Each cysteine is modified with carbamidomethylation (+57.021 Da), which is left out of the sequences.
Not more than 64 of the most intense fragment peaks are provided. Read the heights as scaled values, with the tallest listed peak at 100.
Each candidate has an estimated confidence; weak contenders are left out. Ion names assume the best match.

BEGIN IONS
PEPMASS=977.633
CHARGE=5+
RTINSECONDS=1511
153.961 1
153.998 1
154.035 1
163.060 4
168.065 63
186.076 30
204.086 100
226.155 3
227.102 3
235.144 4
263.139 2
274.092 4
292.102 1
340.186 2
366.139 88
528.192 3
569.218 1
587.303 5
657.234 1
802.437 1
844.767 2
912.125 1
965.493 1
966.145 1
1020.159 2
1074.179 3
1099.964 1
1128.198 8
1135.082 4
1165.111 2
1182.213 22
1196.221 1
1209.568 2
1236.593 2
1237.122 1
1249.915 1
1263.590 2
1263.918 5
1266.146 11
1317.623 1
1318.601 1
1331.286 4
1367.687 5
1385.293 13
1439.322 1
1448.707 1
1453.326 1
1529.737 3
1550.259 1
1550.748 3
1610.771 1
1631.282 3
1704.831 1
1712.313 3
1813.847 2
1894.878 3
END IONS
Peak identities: none made
Proposed sequence: no peptide assigned

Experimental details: The proteins were cleaved with trypsin. Ions fragmented via HCD.